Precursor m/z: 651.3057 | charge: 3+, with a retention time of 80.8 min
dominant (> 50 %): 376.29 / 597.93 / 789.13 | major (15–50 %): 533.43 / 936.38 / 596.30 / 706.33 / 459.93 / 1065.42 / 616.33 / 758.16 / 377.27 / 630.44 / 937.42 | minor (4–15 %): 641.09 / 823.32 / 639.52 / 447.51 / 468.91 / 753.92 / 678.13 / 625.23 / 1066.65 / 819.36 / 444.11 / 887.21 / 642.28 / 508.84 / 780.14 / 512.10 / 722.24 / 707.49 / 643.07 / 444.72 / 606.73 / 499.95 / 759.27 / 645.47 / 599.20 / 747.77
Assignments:
376.29  y1
758.16  y4
887.21  y5
444.11  y5^2
508.84  y6^2
722.24  b4
823.32  b5
936.38  b6
468.91  b6^2
1065.42  b7
533.43  b7^2
597.93  b8^2
678.13  b9^2
789.13  b11^2
606.73  y8-18^2
459.93  b6-18^2
645.47  precursor-18^3
377.27  y1 isotope
759.27  y4 isotope
937.42  b6 isotope
Assignment: [TMT6plex]-EYEATLEEC[Carbamidomethyl]C[Trioxidation]AK[TMT6plex] 90%
Error: -0.2 ppm
Cleavages seen: 7 of 11
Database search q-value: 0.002
Protein match: Albumin (ALB, P02769)
Protein positions: 375-386
Species: Bos taurus
Precursor neutral mass: 1950.895 Da
Order not shown by the fragments: E1-A4, C10-A11

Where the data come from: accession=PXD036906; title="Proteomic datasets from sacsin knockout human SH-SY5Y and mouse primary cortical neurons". The sample was prepared from Mus musculus. Digestion was done with trypsin. Precursor fragmentation: CID. The fragment scans are low resolution (about ±0.5 m/z).